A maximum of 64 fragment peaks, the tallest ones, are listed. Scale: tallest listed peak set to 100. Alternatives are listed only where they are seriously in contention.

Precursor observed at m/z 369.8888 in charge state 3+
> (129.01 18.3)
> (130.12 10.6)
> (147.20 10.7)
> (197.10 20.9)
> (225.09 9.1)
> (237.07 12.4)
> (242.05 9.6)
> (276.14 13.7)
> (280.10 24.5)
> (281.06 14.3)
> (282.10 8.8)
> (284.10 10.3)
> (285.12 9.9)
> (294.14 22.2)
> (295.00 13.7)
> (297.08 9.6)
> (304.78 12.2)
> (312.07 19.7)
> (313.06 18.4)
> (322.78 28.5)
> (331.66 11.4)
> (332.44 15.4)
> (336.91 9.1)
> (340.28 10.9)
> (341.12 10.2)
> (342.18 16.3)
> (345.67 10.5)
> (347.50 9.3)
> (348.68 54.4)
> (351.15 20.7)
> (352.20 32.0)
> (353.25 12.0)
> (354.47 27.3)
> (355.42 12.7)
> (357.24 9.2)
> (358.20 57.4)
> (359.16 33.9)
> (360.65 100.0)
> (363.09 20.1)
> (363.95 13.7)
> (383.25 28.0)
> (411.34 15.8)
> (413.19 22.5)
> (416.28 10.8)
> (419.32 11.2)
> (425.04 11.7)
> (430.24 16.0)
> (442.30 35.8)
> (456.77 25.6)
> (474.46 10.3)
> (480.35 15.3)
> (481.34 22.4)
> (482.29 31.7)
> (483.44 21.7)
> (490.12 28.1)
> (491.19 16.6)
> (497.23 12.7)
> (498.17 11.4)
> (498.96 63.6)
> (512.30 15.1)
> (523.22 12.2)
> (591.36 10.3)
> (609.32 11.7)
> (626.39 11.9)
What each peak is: -
Best candidate: unknown
Neutral mass: 1106.645 Da

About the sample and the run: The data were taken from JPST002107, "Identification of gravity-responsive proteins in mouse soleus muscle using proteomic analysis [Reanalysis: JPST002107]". This one is from Mus musculus. Sample details: strain: C57BL/6J; material: soleus muscle; treatment: hypergravity. The digestion used trypsin. The mass spectrometer was LTQ Orbitrap Elite. Fragment masses are of low resolution, good to about 0.5 m/z.